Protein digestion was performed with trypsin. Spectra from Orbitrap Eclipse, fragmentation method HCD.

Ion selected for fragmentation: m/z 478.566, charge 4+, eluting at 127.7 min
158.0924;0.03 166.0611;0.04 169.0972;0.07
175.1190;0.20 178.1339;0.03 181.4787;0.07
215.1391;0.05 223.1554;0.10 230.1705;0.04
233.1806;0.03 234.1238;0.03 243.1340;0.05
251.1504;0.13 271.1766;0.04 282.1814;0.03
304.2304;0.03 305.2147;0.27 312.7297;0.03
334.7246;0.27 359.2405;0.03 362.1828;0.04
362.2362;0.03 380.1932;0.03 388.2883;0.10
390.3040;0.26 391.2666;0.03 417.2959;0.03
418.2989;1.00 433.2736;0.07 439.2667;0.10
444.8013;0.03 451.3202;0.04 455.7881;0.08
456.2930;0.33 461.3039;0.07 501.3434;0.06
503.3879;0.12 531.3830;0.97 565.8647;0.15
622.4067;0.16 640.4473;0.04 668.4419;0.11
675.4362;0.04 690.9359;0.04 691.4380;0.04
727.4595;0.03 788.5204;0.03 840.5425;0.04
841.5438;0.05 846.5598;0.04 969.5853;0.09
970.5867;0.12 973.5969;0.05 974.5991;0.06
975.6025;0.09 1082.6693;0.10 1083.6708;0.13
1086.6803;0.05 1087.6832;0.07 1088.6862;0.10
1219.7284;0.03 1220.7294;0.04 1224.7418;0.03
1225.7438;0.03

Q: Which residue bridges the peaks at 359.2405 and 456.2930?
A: Gap: 97.0525 | Match: proline (P) | Residue mass: 97.0528

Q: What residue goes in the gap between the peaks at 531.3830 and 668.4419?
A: The two peaks differ by 137.0589; this matches histidine (H), residue mass 137.0589.

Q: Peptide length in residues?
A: Its length is 11 residues.

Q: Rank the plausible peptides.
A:
* (tmtpro)-LIHLEIK(tmtpro)PAIR - 99%

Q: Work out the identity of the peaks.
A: y1 175.1190 | y3 359.2405 | y4 456.2930 | y5^2+ 444.8013 | y6^2+ 501.3434 | y7^2+ 565.8647 | y8^2+ 622.4067 | y9^2+ 690.9359 | b1 418.2989 | b2 531.3830 | b3 668.4419 | b3^2+ 334.7246 | b4^2+ 391.2666 | b5^2+ 455.7881 | y1-NH3 158.0924 | y2-NH3 271.1766 | y4-NH3 439.2667 | a1 390.3040 | a2 503.3879 | a3 640.4473 | internal PA 169.0972 | internal LE-CO 215.1391 | internal IH-CO 223.1554 | internal LE 243.1340 | internal IH 251.1504 | internal PAI 282.1814 | internal HLE-H2O 362.1828 | internal HLE 380.1932 | internal EIK(tmtpro) 675.4362 | internal LEIK(tmtpro) 788.5204 | whole tag 305.2147 | y9^2+ iso1 691.4380

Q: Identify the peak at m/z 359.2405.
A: m/z 359.2405 is labelled y3, which refers to the last 3 residues (AIR), charge 1+.